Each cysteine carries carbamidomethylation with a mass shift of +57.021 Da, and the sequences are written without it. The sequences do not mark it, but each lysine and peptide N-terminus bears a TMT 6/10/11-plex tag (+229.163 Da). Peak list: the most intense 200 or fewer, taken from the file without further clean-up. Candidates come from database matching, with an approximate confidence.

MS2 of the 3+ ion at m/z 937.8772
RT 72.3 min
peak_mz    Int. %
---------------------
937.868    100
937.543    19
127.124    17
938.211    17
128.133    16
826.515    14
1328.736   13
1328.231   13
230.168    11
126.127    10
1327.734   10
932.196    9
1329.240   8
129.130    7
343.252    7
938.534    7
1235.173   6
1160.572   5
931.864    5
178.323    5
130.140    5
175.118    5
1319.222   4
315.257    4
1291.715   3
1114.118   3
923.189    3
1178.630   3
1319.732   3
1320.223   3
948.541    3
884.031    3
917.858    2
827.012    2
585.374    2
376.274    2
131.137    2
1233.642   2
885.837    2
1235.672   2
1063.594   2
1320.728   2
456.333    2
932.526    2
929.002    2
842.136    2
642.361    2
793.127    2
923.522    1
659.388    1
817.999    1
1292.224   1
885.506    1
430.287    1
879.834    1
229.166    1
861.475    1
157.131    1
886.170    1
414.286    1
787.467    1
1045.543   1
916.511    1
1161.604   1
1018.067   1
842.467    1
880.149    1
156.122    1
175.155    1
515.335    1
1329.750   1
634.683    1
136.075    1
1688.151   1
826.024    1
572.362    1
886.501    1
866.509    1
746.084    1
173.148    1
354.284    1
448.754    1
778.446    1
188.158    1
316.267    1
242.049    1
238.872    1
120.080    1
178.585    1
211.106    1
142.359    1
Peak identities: 175.118: y1; 826.515: y9(2+); 884.031: y10(2+); 948.541: y11(2+); 1063.594: y13(2+); 1114.118: y14(2+); 1178.630: y15(2+); 1235.173: y16(2+); 343.252: b1; 456.333: b2; 585.374: b3; 787.467: b5; 916.511: b6; 1045.543: b7; 1160.572: b8; 1319.222: b16(2+); 817.999: y9-NH3(2+); 315.257: a1; 931.864: precursor-H2O(3+); 937.868: precursor(3+); 120.080: Imm-F; 230.168: cleaved tag; 126.127: reporter ion; 127.124: reporter ion; 128.133: reporter ion; 129.130: reporter ion; 130.140: reporter ion; 131.137: reporter ion; 827.012: y9(2+) iso1; 932.196: precursor-H2O(3+) iso1; 932.526: precursor-H2O(3+) iso2; 938.211: precursor(3+) iso1; 1235.672: y16(2+) iso1; 1319.732: b16(2+) iso1; 1320.223: b16(2+) iso2; 1320.728: b16(2+) iso3
Candidates, best first: {"LLETTEEDKQKNFLFLR": "firm, 99%"}
Mods: only the fixed ones | Chemical formula: C120[13C]12H214N27[15N]3O36 | Monoisotopic mass: 2810.6151 Da | Precursor error: -1.9 ppm | Bonds covered: 9 of 16 | Taxon: Homo sapiens | Observed mass: 2810.610 Da | Residues the ladder does not order: K9-L16

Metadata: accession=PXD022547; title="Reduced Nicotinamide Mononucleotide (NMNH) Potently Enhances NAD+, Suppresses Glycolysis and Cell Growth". Derived from Homo sapiens. Recorded for this sample: material: cultured cells. For digestion, trypsin was used. Peptides were fragmented with HCD and the spectra were recorded on Orbitrap Fusion Lumos.